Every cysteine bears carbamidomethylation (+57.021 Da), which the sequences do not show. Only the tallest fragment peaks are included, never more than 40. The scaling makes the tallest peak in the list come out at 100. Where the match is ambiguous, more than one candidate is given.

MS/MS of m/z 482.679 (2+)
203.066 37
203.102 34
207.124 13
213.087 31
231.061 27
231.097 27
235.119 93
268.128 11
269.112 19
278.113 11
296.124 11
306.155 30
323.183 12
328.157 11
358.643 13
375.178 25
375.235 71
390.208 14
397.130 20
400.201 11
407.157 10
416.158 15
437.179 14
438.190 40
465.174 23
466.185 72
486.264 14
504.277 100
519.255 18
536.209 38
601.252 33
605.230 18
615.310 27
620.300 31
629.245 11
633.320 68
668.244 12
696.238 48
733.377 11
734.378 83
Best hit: DDPHACYS - highly likely, 95%
Explained intensity: 20%; Bond coverage: 4 of 7; Taxon: Bos taurus; Order not fixed by the main ion series: P3-H4, Y7-S8
Identified fragments:
203.07  a2
231.06  b2
269.11  y2
358.64  y6-H2O²⁺
416.16  y7-H2O²⁺
437.18  a4
465.17  b4
536.21  b5
668.24  a6
696.24  b6

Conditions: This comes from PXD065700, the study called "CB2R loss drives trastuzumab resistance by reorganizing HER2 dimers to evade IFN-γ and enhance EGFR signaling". The origin of the sample is Homo sapiens. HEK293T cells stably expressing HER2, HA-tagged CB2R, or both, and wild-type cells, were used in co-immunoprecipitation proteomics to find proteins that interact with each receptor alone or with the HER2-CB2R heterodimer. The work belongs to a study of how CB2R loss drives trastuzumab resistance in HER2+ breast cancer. Sample conditions: strain: HEK293T; material: cells; genotype: HER2 and HA-CB2R overexpression. Digestion protease: trypsin. Fragmentation: HCD; instrument: Q Exactive.